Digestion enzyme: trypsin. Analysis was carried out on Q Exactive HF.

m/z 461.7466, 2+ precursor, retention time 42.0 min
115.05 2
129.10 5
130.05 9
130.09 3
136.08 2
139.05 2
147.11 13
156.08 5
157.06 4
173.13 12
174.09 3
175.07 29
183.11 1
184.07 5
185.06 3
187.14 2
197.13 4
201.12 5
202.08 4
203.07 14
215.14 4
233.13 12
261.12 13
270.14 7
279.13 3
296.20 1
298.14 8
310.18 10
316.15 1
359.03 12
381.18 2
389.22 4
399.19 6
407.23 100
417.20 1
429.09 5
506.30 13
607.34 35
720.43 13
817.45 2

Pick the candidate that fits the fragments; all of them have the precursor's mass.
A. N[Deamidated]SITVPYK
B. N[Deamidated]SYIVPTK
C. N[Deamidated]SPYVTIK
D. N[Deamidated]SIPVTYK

A

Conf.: confident
Fragment annotation: y1 147.11; y2 310.18; y3 407.23; y4 506.30; y5 607.34; y6 720.43; b2 203.07; b3 316.15; b4 417.20; y1-H2O 129.10; y1-NH3 130.09; y3-H2O 389.22; b2-H2O 185.06; b3-H2O 298.14; b4-H2O 399.19; a2 175.07; int. SI-CO 173.13; int. SI-H2O 183.11; int. IT-CO 187.14; int. VP 197.13; int. SI 201.12; int. IT 215.14; int. PY-CO 233.13; int. PY 261.12; imm Y 136.08